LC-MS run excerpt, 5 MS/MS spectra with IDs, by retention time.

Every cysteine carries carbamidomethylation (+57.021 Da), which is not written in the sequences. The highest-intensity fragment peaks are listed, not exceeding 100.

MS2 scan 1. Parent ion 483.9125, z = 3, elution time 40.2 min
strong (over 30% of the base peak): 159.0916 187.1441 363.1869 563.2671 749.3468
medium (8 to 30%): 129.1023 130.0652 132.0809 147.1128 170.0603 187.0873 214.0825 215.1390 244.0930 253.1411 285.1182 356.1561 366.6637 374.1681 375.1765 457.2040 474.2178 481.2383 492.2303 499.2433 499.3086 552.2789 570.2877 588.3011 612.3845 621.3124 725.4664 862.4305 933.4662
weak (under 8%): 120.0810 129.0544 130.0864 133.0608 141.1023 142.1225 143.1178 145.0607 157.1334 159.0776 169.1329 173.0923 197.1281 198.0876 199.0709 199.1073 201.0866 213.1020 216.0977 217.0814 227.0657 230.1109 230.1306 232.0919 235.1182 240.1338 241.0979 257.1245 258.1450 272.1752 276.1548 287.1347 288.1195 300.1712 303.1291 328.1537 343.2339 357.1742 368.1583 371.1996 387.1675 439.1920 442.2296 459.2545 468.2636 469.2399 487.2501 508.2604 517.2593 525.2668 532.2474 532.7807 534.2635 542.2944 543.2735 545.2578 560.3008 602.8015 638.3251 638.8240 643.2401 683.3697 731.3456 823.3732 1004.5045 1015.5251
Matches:
1. TLSGSAALWAESEK (confidence 99%)
PTMs: none
Elemental formula: C63H100N16O23
Taxon: Homo sapiens
Labelled peaks:
129.1023,y1-H2O
130.0864,y1-NH3
145.0607,int. SG
147.1128,y1
159.0776,int. SA
159.0916,immonium W
173.0923,y3-H2O++
187.1441,a2
197.1281,b2-H2O
198.0876,int. GSA-H2O
199.0709,int. ES-H2O
201.0866,int. AE
214.0825,int. SGS-H2O
215.1390,b2
216.0977,int. GSA
217.0814,int. ES
232.0919,int. SGS
258.1450,y2-H2O
272.1752,int. LW-CO
276.1548,y2
287.1347,int. GSAA
288.1195,int. AES
300.1712,int. LW
303.1291,int. SGSA
363.1869,y3
366.6637,y6-NH3++
375.1765,y6++
387.1675,int. WAE
474.2178,y4-H2O
492.2303,y4
517.2593,b6
545.2578,y5-H2O
560.3008,a7
563.2671,y5
570.2877,b7-H2O
588.3011,b7
683.3697,b8-H2O
749.3468,y6
862.4305,y7
933.4662,y8
1004.5045,y9

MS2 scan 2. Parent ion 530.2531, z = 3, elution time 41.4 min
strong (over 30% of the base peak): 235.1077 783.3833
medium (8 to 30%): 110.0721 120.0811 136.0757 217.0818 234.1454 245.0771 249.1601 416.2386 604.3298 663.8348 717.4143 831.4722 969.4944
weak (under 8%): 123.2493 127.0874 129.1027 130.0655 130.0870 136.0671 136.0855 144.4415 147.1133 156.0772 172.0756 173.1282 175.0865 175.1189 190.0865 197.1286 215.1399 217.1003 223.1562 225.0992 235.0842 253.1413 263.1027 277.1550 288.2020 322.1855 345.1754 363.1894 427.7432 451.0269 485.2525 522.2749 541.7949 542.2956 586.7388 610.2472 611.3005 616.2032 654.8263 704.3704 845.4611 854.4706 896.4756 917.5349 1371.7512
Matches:
1. DFDELN(deam)HILQESK (confidence 99%)
PTMs: deamidation on N6
Elemental formula: C69H105N17O26
Taxon: Homo sapiens
Labelled peaks:
110.0721,immonium H
120.0811,immonium F
129.1027,y1-H2O
130.0870,y1-NH3
147.1133,y1
217.0818,int. ES
234.1454,y2
235.1077,a2
245.0771,int. DE
263.1027,b2
345.1754,y3-H2O
363.1894,y3
427.7432,y7++
485.2525,y8++
541.7949,y9++
542.2956,y9++ isotope
604.3298,y5
654.8263,y11-H2O++
663.8348,y11++
717.4143,y6
854.4706,y7
969.4944,y8

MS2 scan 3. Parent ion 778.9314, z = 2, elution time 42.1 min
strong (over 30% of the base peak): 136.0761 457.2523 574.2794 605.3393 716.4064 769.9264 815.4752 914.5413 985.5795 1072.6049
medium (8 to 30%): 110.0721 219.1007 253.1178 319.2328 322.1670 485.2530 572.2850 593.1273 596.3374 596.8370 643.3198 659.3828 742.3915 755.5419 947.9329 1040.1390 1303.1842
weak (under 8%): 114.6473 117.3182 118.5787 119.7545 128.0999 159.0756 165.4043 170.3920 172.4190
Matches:
1. LSFHSAVVGTGLNVR (confidence 99%)
PTMs: none
Elemental formula: C69H113N21O20
Taxon: Homo sapiens
Labelled peaks:
110.0721,immonium H
159.0756,int. SA
485.2530,b4
572.2850,b5
596.3374,y12-H2O++
605.3393,y12++
643.3198,b6
659.3828,y6
716.4064,y7
742.3915,b7
769.9264,precursor-H2O++
815.4752,y8
914.5413,y9
985.5795,y10
1072.6049,y11

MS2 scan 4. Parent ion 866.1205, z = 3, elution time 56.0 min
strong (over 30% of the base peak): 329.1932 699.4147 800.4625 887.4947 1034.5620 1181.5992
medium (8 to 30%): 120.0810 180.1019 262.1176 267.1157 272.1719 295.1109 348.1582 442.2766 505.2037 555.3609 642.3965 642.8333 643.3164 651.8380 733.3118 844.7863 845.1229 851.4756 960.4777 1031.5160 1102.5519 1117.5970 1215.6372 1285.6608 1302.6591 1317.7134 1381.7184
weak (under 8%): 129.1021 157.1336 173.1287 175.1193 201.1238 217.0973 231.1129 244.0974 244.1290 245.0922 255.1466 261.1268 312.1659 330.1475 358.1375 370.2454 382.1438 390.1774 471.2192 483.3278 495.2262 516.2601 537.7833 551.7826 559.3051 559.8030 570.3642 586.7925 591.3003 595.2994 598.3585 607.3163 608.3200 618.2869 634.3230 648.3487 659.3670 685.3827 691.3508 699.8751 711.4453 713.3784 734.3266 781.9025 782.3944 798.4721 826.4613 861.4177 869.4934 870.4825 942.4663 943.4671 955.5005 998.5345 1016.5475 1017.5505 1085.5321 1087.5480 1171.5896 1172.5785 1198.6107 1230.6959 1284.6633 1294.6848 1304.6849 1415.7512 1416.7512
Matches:
1. FNQDLDKVAAISLM(ox)FSTGSLIGPR (confidence 99%)
PTMs: oxidation on M14
Elemental formula: C115H186N30O36S
Taxon: Homo sapiens
Labelled peaks:
120.0810,immonium F
173.1287,int. IS-CO
175.1193,y1
201.1238,int. IS
244.1290,int. DK
245.0922,b2-NH3
255.1466,y2-NH3
261.1268,int. LM(ox)
262.1176,b2
267.1157,int. M(ox)F-CO
272.1719,y2
295.1109,int. M(ox)F
312.1659,y3-NH3
329.1932,y3
330.1475,int. SLM(ox)-H2O
348.1582,int. SLM(ox)
358.1375,int. NQD
370.2454,int. KVAA
382.1438,int. M(ox)FS
390.1774,b3
442.2766,y4
471.2192,int. NQDL
495.2262,int. SLM(ox)F
505.2037,b4
516.2601,b9++
551.7826,b10++
555.3609,y5
559.3051,y11-CH4SO++
559.8030,y11-CH4SO++ isotope
591.3003,y11++
608.3200,b11++
618.2869,b5
642.3965,y6
642.8333,b12-H2O++
651.8380,b12++
699.4147,y7
733.3118,b6
781.9025,b14++
800.4625,y8
844.7863,precursor-CH4SO+++
845.1229,precursor-CH4SO+++ isotope
861.4177,b7
887.4947,y9
942.4663,b8-H2O
943.4671,b8-H2O isotope
960.4777,b8
1016.5475,y10-H2O
1031.5160,b9
1034.5620,y10
1085.5321,b10-NH3
1102.5519,b10
1117.5970,y11-CH4SO
1181.5992,y11
1198.6107,b11-NH3
1215.6372,b11
1284.6633,b12-H2O
1285.6608,b12-H2O isotope
1294.6848,y12
1302.6591,b12
1317.7134,y13-CH4SO
1381.7184,y13
1415.7512,b13
1416.7512,b13 isotope

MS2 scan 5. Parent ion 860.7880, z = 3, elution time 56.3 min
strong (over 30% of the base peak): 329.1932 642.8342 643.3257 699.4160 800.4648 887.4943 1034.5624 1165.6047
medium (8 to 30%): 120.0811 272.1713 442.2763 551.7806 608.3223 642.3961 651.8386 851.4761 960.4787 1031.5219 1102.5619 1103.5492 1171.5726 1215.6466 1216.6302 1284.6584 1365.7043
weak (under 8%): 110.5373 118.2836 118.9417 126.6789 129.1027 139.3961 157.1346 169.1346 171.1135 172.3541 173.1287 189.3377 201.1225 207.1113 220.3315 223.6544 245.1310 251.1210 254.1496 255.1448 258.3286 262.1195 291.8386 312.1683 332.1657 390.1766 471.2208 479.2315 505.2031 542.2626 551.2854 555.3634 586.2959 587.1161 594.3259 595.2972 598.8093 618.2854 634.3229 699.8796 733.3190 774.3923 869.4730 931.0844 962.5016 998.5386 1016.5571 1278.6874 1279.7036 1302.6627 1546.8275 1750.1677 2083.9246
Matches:
1. FNQDLDKVAAISLMFSTGSLIGPR (confidence 99%)
PTMs: none
Elemental formula: C115H186N30O35S
Taxon: Homo sapiens
Labelled peaks:
120.0811,immonium F
171.1135,int. VA
173.1287,int. IS-CO
201.1225,int. IS
245.1310,int. LM
255.1448,y2-NH3
262.1195,b2
272.1713,y2
312.1683,y3-NH3
329.1932,y3
332.1657,int. SLM
390.1766,b3
442.2763,y4
471.2208,int. NQDL
479.2315,int. SLMF
505.2031,b4
551.7806,b10++
555.3634,y5
608.3223,b11++
618.2854,b5
642.3961,y6
642.8342,b12-H2O++
643.3257,b12-NH3++
651.8386,b12++
699.4160,y7
733.3190,b6
800.4648,y8
851.4761,y17-H2O++
869.4730,y9-H2O
887.4943,y9
960.4787,b8
1016.5571,y10-H2O
1031.5219,b9
1034.5624,y10
1102.5619,b10
1165.6047,y11
1215.6466,b11
1278.6874,y12
1284.6584,b12-H2O
1302.6627,b12
1365.7043,y13

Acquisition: This one is from Homo sapiens. Protease: trypsin. Method used for fragmentation: HCD.